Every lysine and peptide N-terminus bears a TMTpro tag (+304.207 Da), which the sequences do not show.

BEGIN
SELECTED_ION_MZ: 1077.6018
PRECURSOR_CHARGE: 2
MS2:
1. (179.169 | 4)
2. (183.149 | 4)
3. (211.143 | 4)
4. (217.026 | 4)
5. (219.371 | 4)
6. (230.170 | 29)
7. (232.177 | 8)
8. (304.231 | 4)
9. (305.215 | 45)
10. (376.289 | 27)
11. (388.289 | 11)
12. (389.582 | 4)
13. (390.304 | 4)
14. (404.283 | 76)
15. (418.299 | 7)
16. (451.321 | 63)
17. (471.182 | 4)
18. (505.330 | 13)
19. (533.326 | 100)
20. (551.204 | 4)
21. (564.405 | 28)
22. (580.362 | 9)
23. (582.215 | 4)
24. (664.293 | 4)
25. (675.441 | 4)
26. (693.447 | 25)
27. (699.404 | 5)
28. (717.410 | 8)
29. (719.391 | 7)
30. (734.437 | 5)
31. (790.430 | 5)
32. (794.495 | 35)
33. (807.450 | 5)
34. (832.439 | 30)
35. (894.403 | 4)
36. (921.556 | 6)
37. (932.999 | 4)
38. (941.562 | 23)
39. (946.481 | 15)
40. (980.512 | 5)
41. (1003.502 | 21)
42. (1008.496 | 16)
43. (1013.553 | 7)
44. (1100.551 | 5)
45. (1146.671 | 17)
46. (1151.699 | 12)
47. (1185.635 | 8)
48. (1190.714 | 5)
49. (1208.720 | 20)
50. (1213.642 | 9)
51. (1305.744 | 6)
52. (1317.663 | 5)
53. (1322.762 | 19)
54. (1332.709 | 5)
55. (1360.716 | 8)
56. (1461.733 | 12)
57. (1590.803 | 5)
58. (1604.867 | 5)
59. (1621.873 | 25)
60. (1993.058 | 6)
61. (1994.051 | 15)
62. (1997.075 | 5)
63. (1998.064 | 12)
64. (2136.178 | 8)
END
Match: VEPSDNGPLFTELK
P(correct): 0.99
Not ruled out: -
PTMs: only the fixed ones; Error: +1.2 ppm; Intensity explained: 72%; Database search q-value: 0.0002; Observed mass: 2153.189 Da
Identified fragments: 183.149 internal-PL-CO | 211.143 internal-PL | 305.215 cleaved tag | 376.289 a(1) | 404.283 b(1) | 451.321 y(1) | 471.182 internal-PSDNG | 505.330 a(2) | 533.326 b(2) | 564.405 y(2) | 675.441 y(3)-H2O | 693.447 y(3) | 699.404 b(4)-H2O | 717.410 b(4) | 794.495 y(4) | 832.439 b(5) | 941.562 y(5) | 946.481 b(6) | 1003.502 b(7) | 1100.551 b(8) | 1151.699 y(7) | 1190.714 y(8)-H2O | 1208.720 y(8) | 1213.642 b(9) | 1305.744 y(9)-NH3 | 1322.762 y(9) | 1332.709 a(10) | 1360.716 b(10) | 1590.803 b(12) | 1621.873 y(12)

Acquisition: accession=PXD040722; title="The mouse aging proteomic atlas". The sample was prepared from Mus musculus. The sample: strain: C57BL/6J; genotype: wild type; mixed in run: ages 6, 15, 24 and 30 months. Enzyme used for proteolysis: trypsin. Note that the instrument was Orbitrap Fusion Lumos.